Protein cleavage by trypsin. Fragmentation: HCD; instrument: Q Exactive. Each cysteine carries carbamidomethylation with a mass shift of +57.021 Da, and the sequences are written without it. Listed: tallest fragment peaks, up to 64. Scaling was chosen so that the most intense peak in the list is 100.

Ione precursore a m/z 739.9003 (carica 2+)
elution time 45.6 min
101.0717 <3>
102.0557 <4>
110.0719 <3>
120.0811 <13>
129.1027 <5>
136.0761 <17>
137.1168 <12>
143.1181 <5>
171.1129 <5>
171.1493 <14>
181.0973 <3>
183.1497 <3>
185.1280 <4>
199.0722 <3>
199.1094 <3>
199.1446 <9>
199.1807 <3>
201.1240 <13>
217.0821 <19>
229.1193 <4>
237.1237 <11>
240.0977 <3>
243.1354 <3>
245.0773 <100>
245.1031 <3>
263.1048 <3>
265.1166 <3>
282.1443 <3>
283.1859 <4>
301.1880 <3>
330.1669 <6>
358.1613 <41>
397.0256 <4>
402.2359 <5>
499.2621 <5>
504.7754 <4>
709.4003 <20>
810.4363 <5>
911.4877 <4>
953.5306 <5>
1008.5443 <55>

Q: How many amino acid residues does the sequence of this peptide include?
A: It has 13 residues.

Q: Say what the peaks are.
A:
- y2 +QK(+8.01), 283.1859
- y4 +SE, 499.2621
- y6 +PI, 709.4003
- y7 +T, 810.4363
- y8 +T, 911.4877
- y9 +P, 1008.5443
- y9^2, 504.7754
- b2 +DE, 245.0773
- b3 +I, 358.1613
- y1-H2O, 137.1168
- a2, 217.0821
- a3, 330.1669
- internal PT-CO, 171.1129
- internal PT-H2O, 181.0973
- internal PT, 199.1094
- internal IS, 201.1240
- internal EI, 243.1354
- immonium Q, 101.0717
- immonium E, 102.0557

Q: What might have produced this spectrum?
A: DEILPTTPISEQK(+8.01) (prob. 99%)

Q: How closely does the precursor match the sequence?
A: The mass error is +7.1 ppm, as the calculated m/z is 739.8950.